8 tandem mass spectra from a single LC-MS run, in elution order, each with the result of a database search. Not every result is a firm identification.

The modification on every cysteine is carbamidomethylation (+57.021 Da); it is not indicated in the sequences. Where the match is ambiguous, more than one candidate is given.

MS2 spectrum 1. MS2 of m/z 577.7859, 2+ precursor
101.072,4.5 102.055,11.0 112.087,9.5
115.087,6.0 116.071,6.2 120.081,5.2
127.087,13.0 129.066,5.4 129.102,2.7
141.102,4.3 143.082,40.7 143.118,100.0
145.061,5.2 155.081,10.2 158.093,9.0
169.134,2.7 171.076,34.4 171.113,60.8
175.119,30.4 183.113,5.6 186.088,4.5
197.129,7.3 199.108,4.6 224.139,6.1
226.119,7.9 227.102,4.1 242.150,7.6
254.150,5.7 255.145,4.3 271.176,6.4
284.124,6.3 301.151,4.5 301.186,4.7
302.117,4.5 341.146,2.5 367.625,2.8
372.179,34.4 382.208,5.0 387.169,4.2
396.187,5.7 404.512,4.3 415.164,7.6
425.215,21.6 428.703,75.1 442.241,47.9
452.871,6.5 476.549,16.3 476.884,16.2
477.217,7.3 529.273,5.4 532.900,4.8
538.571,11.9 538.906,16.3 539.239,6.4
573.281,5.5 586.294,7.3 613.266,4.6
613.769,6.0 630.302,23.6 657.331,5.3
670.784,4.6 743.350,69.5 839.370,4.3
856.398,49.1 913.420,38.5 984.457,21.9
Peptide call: GLAGP[+15.9949]P[+15.9949]GMP[+15.9949]GPR [likely, 75%]; else something else [unlikely, 25%]
Peaks accounted for:
- internal AG-CO, 101.072
- immonium R-NH3, 112.087
- internal GP-CO, 127.087
- internal AG, 129.066
- internal GP[+15.9949]-CO, 143.082
- a2, 143.118
- internal GP, 155.081
- y1-NH3, 158.093
- internal GP[+15.9949], 171.076
- b2, 171.113
- y1, 175.119
- internal P[+15.9949]P[+15.9949]-CO, 199.108
- b3-H2O, 224.139
- internal P[+15.9949]P[+15.9949], 227.102
- b3, 242.150
- y2-NH3, 255.145
- internal GP[+15.9949]P[+15.9949], 284.124
- internal P[+15.9949]GM, 302.117
- internal GP[+15.9949]P[+15.9949]G, 341.146
- y7++, 372.179
- internal P[+15.9949]P[+15.9949]GM, 415.164
- y4-NH3, 425.215
- y8++, 428.703
- y4, 442.241
- y5, 573.281
- y6, 630.302
- y7, 743.350
- y8-NH3, 839.370
- y8, 856.398
- y9, 913.420
- y10, 984.457

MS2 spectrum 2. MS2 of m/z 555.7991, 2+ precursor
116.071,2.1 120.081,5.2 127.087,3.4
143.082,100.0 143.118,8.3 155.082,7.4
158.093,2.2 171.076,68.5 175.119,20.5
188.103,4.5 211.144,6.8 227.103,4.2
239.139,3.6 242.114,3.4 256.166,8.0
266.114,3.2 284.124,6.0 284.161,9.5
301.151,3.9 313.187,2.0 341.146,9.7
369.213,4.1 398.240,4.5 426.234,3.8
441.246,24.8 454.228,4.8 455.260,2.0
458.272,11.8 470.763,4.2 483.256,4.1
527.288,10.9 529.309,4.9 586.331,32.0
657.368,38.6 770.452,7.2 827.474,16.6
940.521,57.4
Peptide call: GP[+15.9949]P[+15.9949]GLAGAP[+15.9949]GLR [likely, 75%]; else something else [unlikely, 25%]
Peaks accounted for:
- a2, 143.082
- y1-NH3, 158.093
- b2, 171.076
- y1, 175.119
- internal P[+15.9949]P[+15.9949], 227.103
- internal GAP[+15.9949], 242.114
- b3-H2O, 266.114
- b3, 284.124
- internal P[+15.9949]GL, 284.161
- internal LAGA, 313.187
- b4, 341.146
- a5, 426.234
- y4-NH3, 441.246
- b5, 454.228
- y4, 458.272
- y10++, 470.763
- internal P[+15.9949]GLAGA, 483.256
- y11++, 527.288
- y5, 529.309
- y6, 586.331
- y7, 657.368
- y8, 770.452
- y9, 827.474
- y10, 940.521

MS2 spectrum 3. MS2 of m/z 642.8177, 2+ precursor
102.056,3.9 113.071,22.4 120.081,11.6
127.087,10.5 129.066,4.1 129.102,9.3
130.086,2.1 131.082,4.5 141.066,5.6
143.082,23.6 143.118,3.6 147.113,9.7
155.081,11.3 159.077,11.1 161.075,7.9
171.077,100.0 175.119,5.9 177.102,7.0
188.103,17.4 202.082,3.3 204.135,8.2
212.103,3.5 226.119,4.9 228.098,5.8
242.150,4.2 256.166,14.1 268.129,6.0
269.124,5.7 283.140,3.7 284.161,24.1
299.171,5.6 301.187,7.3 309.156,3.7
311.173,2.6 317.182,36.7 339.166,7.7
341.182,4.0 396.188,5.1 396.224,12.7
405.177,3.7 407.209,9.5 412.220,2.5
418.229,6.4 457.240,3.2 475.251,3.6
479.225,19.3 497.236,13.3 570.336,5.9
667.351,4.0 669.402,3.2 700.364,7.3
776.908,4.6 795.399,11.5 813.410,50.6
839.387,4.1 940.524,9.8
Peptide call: GMP[+15.9949]GLP[+15.9949]GPAGTP[+15.9949]GK [likely, 70%]; else something else [unlikely, 30%]
Peaks accounted for:
- y1-H2O, 129.102
- y1-NH3, 130.086
- y1, 147.113
- a2, 161.075
- y2, 204.135
- internal GPA, 226.119
- internal P[+15.9949]GP, 268.129
- internal GPAG, 283.140
- internal P[+15.9949]GL, 284.161
- y3-H2O, 299.171
- y3, 317.182
- internal P[+15.9949]GPA, 339.166
- internal GLP[+15.9949]G, 341.182
- internal P[+15.9949]GPAG, 396.188
- y9++, 407.209
- y4, 418.229
- y5-H2O, 457.240
- y5, 475.251
- internal P[+15.9949]GPAGT, 497.236
- y8, 700.364
- y9-H2O, 795.399
- y9, 813.410

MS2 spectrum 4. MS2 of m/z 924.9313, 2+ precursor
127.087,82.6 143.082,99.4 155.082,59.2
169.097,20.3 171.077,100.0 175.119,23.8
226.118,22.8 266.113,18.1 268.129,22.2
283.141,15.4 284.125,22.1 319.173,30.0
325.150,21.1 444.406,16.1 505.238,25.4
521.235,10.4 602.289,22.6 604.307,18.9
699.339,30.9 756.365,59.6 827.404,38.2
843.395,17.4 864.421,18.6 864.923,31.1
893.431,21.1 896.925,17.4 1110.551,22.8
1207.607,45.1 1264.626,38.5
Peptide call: GPP[+15.9949]GP[+15.9949]M[+15.9949]GPP[+15.9949]GLAGPPGESGR [possible, 45%]; else GP[+15.9949]P[+15.9949]GPM[+15.9949]GPP[+15.9949]GLAGPPGESGR [unlikely, 10%]; else GP[+15.9949]P[+15.9949]GP[+15.9949]MGPP[+15.9949]GLAGPPGESGR [unlikely, 10%]; else something else [unlikely, 35%]
Peaks accounted for, taking the likeliest candidate:
- a2, 127.087
- internal P[+15.9949]G-CO, 143.082
- b2, 155.082
- internal P[+15.9949]G, 171.077
- y1, 175.119
- internal AGP, 226.118
- b3, 268.129
- internal P[+15.9949]GP[+15.9949], 284.125
- y3, 319.173
- b4, 325.150
- y5, 505.238
- b6-CH4SO, 521.235
- y6, 602.289
- y13++, 604.307
- y7, 699.339
- y8, 756.365
- y9, 827.404
- y12, 1110.551
- y13, 1207.607
- y14, 1264.626

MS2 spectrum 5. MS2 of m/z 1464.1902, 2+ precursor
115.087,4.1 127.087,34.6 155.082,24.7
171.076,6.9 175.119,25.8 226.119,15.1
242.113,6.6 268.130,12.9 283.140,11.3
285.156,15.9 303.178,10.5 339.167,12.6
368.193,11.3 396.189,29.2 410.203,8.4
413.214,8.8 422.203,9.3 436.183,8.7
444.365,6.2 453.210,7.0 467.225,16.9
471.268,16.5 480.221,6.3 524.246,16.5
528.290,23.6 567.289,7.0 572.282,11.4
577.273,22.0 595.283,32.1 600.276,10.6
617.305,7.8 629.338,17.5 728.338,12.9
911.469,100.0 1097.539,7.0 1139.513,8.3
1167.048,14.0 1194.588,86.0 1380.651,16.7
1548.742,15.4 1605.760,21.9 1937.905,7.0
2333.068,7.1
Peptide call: GPP[+15.9949]GAAGAP[+15.9949]GPQGFQGPAGEPGEPGQTGPAGAR [possible, 60%]; else GP[+15.9949]PGAAGAP[+15.9949]GPQGFQGPAGEPGEPGQTGPAGAR [unlikely, 5%]; else something else [unlikely, 35%]
Peaks accounted for, taking the likeliest candidate:
- a2, 127.087
- b2, 155.082
- internal P[+15.9949]G, 171.076
- y1, 175.119
- internal PQ, 226.119
- internal P[+15.9949]GA, 242.113
- b3, 268.130
- internal GPQ, 283.140
- y3, 303.178
- internal PP[+15.9949]GA, 339.167
- a5, 368.193
- b5, 396.189
- internal PP[+15.9949]GAA, 410.203
- internal P[+15.9949]GPQG, 453.210
- b6, 467.225
- y5, 471.268
- b7, 524.246
- y6, 528.290
- a8, 567.289
- b8-H2O, 577.273
- b8, 595.283
- internal P[+15.9949]GPQGF, 600.276
- y7, 629.338
- y10, 911.469
- y12, 1097.539
- y25++, 1167.048
- y13, 1194.588
- y15, 1380.651
- y17, 1548.742
- y18, 1605.760
- y21, 1937.905

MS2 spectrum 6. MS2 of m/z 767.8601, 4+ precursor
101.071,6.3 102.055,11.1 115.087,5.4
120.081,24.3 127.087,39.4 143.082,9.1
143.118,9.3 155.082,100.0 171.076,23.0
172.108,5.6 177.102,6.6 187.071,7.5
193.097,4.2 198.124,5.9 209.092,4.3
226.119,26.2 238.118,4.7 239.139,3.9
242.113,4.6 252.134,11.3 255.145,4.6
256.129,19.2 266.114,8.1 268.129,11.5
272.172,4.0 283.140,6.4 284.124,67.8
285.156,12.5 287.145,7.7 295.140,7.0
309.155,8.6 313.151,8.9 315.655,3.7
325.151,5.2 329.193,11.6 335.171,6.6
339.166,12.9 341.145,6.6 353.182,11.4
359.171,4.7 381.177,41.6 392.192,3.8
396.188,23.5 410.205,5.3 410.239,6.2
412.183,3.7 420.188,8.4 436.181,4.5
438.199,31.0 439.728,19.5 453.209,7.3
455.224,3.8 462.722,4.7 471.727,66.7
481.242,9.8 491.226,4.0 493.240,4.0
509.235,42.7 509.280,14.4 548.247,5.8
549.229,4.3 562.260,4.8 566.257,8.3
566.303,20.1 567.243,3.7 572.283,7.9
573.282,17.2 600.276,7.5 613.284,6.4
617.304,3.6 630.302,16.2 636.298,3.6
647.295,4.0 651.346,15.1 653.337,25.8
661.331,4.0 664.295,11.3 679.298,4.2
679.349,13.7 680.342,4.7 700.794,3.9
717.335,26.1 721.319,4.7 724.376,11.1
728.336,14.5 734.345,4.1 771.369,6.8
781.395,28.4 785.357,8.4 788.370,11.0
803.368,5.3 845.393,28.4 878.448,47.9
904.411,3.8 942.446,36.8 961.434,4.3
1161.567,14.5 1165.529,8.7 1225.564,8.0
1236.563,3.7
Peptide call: GLP[+15.9949]GPP[+15.9949]GAP[+15.9949]GPQGFQGPPGEPGEPGASGPM[+15.9949]GPR [unlikely, 20%]; else GLP[+15.9949]GPP[+15.9949]GAP[+15.9949]GPQGFQGPPGEPGEPGASGP[+15.9949]MGPR [unlikely, 10%]; else something else [likely, 70%]
Peaks accounted for, taking the likeliest candidate:
- immonium Q, 101.071
- immonium E, 102.055
- immonium F, 120.081
- a2, 143.118
- internal PGA, 226.119
- internal P[+15.9949]GA, 242.113
- internal GPP, 252.134
- y2-NH3, 255.145
- internal PGE-H2O, 266.114
- internal P[+15.9949]GP, 268.129
- y2, 272.172
- internal GPQ, 283.140
- internal PGE, 284.124
- y5++, 287.145
- internal GPPG, 309.155
- internal PGAS, 313.151
- y6++, 315.655
- internal GPP[+15.9949]G, 325.151
- y3, 329.193
- internal PP[+15.9949]GA, 339.166
- internal GEPG, 341.145
- y7++, 359.171
- internal P[+15.9949]GPP[+15.9949], 381.177
- internal P[+15.9949]GPQ, 396.188
- internal P[+15.9949]GAP[+15.9949]G, 412.183
- internal P[+15.9949]GPP[+15.9949]G, 438.199
- y10-CH4SO++, 439.728
- internal P[+15.9949]GPQG, 453.209
- y10-H2O++, 462.722
- y10++, 471.727
- internal P[+15.9949]GPP[+15.9949]GA, 509.235
- y5-CH4SO, 509.280
- y6-CH4SO, 566.303
- internal PGEPGE, 567.243
- y5, 573.282
- internal P[+15.9949]GPQGF, 600.276
- y13++, 613.284
- y6, 630.302
- y7-CH4SO, 653.337
- b8-H2O, 661.331
- y7, 717.335
- y8-CH4SO, 724.376
- y17-CH4SO++, 771.369
- y9-CH4SO, 781.395
- y8, 788.370
- y17++, 803.368
- y9, 845.393
- y10-CH4SO, 878.448
- y10, 942.446
- y13-CH4SO, 1161.567
- y13, 1225.564

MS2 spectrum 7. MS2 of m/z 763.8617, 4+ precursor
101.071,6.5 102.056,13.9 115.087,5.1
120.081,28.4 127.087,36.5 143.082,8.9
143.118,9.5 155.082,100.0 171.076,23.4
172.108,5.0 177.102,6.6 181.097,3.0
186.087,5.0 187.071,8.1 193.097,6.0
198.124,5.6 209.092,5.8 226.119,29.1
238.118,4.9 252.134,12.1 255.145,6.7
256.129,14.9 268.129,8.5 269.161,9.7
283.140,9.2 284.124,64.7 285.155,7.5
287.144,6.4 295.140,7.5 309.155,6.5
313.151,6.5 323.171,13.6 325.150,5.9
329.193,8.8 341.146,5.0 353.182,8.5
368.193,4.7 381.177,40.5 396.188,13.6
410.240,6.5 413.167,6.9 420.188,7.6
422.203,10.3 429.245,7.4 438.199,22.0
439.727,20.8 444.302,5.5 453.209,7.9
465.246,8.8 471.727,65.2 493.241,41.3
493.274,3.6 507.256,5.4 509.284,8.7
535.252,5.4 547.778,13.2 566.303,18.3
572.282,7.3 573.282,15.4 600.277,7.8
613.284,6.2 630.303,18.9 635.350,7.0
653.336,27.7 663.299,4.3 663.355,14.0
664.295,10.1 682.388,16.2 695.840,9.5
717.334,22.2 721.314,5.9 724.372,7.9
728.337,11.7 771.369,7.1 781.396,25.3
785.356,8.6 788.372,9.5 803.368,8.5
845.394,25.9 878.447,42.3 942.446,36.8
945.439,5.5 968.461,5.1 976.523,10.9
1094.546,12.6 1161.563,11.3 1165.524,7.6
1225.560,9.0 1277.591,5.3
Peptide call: GLP[+15.9949]GPPGAP[+15.9949]GPQGFQGPPGEPGEPGASGPM[+15.9949]GPR [unlikely, 15%]; else GLP[+15.9949]GPPGAP[+15.9949]GPQGFQGPPGEPGEPGASGP[+15.9949]MGPR [unlikely, 15%]; else something else [likely, 70%]
Peaks accounted for, taking the likeliest candidate:
- immonium Q, 101.071
- immonium E, 102.056
- immonium F, 120.081
- a2, 143.118
- internal PGA, 226.119
- internal GPP, 252.134
- y2-NH3, 255.145
- internal P[+15.9949]GP, 268.129
- internal GPQ, 283.140
- internal PGE, 284.124
- y5++, 287.144
- internal GPPG, 309.155
- internal PGAS, 313.151
- b4-H2O, 323.171
- y3, 329.193
- internal GEPG, 341.146
- internal PPGE, 381.177
- internal P[+15.9949]GPQ, 396.188
- internal EPGE, 413.167
- internal P[+15.9949]GPPG, 422.203
- internal PGEPG, 438.199
- y10-CH4SO++, 439.727
- internal P[+15.9949]GPQG, 453.209
- y10++, 471.727
- internal P[+15.9949]GPPGA, 493.241
- y5-CH4SO, 509.284
- internal PPGEPG, 535.252
- y6-CH4SO, 566.303
- y5, 573.282
- internal P[+15.9949]GPQGF, 600.277
- y13++, 613.284
- y6, 630.303
- y7-CH4SO, 653.336
- y7, 717.334
- y8-CH4SO, 724.372
- y17-CH4SO++, 771.369
- y9-CH4SO, 781.396
- y8, 788.372
- y17++, 803.368
- y9, 845.394
- y10-CH4SO, 878.447
- y10, 942.446
- y13-CH4SO, 1161.563
- y13, 1225.560

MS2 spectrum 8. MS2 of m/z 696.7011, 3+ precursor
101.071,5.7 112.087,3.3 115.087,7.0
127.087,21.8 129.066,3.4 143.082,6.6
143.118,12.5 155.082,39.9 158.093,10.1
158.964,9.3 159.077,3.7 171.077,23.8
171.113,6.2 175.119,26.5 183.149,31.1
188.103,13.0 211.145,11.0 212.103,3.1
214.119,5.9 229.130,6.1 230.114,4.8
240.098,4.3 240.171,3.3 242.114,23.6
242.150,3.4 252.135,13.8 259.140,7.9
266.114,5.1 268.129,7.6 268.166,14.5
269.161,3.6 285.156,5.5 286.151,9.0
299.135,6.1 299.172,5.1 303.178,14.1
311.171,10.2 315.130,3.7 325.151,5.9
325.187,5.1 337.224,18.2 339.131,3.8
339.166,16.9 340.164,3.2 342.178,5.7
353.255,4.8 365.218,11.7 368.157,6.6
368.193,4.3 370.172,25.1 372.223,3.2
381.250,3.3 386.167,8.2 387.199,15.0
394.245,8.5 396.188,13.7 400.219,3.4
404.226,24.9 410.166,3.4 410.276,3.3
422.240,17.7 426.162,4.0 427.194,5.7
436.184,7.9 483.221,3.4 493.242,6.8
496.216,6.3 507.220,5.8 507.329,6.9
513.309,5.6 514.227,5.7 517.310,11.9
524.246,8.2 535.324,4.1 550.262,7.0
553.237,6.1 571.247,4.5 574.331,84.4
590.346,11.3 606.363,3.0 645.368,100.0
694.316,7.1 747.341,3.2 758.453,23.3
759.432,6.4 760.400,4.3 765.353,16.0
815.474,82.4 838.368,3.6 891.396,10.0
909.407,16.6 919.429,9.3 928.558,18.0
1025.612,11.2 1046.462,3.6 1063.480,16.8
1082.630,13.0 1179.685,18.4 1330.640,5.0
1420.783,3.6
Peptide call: GSP[+15.9949]GAQGPP[+15.9949]GAPGPLGIAGITGAR [likely, 70%]; else something else [unlikely, 30%]
Peaks accounted for:
- immonium Q, 101.071
- immonium R-NH3, 112.087
- internal GP-CO, 127.087
- internal GA, 129.066
- internal P[+15.9949]G-CO, 143.082
- internal LG-CO, 143.118
- internal GP, 155.082
- y1-NH3, 158.093
- internal TG, 159.077
- internal P[+15.9949]G, 171.077
- internal LG, 171.113
- y1, 175.119
- internal PL-CO, 183.149
- internal PL, 211.145
- y2-NH3, 229.130
- a3, 230.114
- b3-H2O, 240.098
- internal P[+15.9949]GA, 242.114
- internal GIA, 242.150
- internal PGP, 252.135
- internal GPP[+15.9949], 268.129
- internal GPL, 268.166
- y3-NH3, 286.151
- internal GIAG, 299.172
- y3, 303.178
- b4, 315.130
- internal GPP[+15.9949]G, 325.151
- internal GPLG, 325.187
- internal PP[+15.9949]GA, 339.166
- internal PGPL, 365.218
- b5-H2O, 368.157
- internal P[+15.9949]GAQ, 370.172
- internal PLGI, 381.250
- b5, 386.167
- y4-NH3, 387.199
- internal QGPP[+15.9949], 396.188
- y4, 404.226
- internal PGPLG, 422.240
- internal P[+15.9949]GAQG, 427.194
- internal PP[+15.9949]GAPG, 493.242
- b6-H2O, 496.216
- y11++, 513.309
- b6, 514.227
- y5, 517.310
- internal P[+15.9949]GAQGP, 524.246
- internal PGPLGI, 535.324
- b7-H2O, 553.237
- b7, 571.247
- y6, 574.331
- y13++, 590.346
- y7, 645.368
- y8, 758.453
- y17++, 759.432
- y9, 815.474
- b10, 838.368
- b11-H2O, 891.396
- b11, 909.407
- y10, 928.558
- y11, 1025.612
- b13-NH3, 1046.462
- b13, 1063.480
- y12, 1082.630
- y13, 1179.685
- b16, 1330.640
- y16, 1420.783

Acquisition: Species sampled: Homo sapiens. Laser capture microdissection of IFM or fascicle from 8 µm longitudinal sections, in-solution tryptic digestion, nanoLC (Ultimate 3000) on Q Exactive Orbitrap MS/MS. The sample: material: Achilles tendon; extract: fascicle (laser capture). Enzymatic digestion was performed using trypsin. The instrument used was Q Exactive.